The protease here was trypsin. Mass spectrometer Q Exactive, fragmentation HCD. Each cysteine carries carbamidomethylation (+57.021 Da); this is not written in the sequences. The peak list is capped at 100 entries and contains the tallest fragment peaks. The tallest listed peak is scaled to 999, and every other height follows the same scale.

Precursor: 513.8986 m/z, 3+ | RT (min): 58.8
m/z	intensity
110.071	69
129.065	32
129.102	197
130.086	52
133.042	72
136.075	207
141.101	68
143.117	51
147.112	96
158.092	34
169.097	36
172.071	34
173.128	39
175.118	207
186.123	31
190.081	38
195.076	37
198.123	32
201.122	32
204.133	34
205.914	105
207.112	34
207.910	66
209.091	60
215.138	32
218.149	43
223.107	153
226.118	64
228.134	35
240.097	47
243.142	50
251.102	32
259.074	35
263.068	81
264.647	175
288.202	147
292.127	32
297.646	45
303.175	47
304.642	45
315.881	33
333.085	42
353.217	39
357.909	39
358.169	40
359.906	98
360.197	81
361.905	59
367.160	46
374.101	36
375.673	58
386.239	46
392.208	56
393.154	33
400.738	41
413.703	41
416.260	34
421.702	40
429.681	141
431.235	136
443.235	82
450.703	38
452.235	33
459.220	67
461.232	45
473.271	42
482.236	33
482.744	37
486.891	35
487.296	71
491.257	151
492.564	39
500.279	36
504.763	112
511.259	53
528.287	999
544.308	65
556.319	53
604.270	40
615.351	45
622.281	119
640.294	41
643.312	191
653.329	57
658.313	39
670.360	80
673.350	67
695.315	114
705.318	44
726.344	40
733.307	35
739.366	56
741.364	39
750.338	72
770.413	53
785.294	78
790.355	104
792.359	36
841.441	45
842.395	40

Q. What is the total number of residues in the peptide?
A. The peptide is 13 residues long.

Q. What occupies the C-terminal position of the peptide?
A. Arginine (R).

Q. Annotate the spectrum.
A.
immonium Y 136.075
y1-17 158.092
y1 175.118
b2-17 226.118
b2 243.142
y5^2 264.647
b3 358.169
y3 360.197
b6-17^2 367.160
b6^2 375.673
y4 431.235
y8-18^2 450.703
b4 459.220
p-64^3 492.564
y5-17 511.259
y5 528.287
b5-18 604.270
b5 622.281
y6 643.312
y7-64 726.344
b6-17 733.307
b6 750.338
y7 790.355

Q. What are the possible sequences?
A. NKDTYQM(ox)DPANAR
Certainty: high
Other possibilities: none close

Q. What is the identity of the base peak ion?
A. Assignment for m/z 528.287: y5, i.e. the last 5 residues (PANAR), charge 1+.